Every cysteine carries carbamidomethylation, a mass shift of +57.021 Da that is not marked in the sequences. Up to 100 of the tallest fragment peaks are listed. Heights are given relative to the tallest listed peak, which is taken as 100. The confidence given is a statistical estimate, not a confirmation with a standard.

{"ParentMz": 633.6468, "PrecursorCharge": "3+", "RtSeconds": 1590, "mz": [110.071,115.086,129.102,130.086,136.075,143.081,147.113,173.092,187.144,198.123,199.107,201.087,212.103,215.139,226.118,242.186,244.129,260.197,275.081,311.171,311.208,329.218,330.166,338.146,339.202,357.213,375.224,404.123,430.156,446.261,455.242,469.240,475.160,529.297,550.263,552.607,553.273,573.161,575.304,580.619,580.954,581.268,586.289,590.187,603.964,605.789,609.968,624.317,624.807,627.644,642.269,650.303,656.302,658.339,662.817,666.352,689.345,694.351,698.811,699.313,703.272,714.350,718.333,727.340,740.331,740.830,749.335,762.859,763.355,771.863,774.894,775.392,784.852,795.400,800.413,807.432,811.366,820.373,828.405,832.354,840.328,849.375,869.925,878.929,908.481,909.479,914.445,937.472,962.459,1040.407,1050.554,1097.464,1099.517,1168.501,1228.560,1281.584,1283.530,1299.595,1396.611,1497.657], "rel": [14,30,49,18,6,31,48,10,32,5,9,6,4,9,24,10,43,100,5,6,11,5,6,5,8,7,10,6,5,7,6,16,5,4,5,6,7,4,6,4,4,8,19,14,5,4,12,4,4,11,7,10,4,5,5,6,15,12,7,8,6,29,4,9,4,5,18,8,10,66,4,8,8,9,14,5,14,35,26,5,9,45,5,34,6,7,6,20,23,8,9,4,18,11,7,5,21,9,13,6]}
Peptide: AATIDKAEHICNEADLK [99%]
Elemental formula: C79H131N23O29S | Calculated monoisotopic mass: 1897.9204 Da | Mass error: -1.0 ppm | Cleavages seen: 16 of 16 | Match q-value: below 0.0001 | Observed mass: 1897.919 Da
Peaks accounted for:
immonium H: 110.071
a2: 115.086
y1-H2O: 129.102
y1-NH3: 130.086
b2: 143.081
y1: 147.113
int. AT: 173.092
int. TI-CO: 187.144
int. AE: 201.087
int. TI: 215.139
b3-H2O: 226.118
y2-H2O: 242.186
b3: 244.129
y2: 260.197
int. CN: 275.081
a4: 329.218
int. TID: 330.166
int. AEH: 338.146
b4-H2O: 339.202
b4: 357.213
y3: 375.224
int. CNE: 404.123
int. NEAD: 430.156
y4: 446.261
b9++: 469.240
int. CNEA: 475.160
y9++: 550.263
y14+++: 552.607
y5: 575.304
y15+++: 586.289
y16+++: 609.968
prec-H2O+++: 627.644
y11++: 650.303
b12++: 662.817
y6: 689.345
y12++: 714.350
b13-H2O++: 718.333
b13++: 727.340
b14++: 762.859
y13-NH3++: 763.355
y13++: 771.863
b8: 800.413
b15-H2O++: 811.366
b15++: 820.373
y14++: 828.405
y7-NH3: 832.354
y7: 849.375
y15-H2O++: 869.925
y15++: 878.929
a9: 909.479
y16++: 914.445
b9: 937.472
y8: 962.459
b10: 1050.554
y9: 1099.517
y10: 1228.560
y11-H2O: 1281.584
y11: 1299.595

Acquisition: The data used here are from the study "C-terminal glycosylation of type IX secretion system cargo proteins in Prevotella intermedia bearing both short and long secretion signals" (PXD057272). Sample: Prevotella intermedia ATCC 25611 = DSM 20706. The sample: strain: ATCC 25611; medium: brain-heart infusion and tryptic soy broth with hemin, vitamin K and cysteine; time: 24 h growth. The digest was prepared with trypsin. Measured on Orbitrap Fusion Lumos.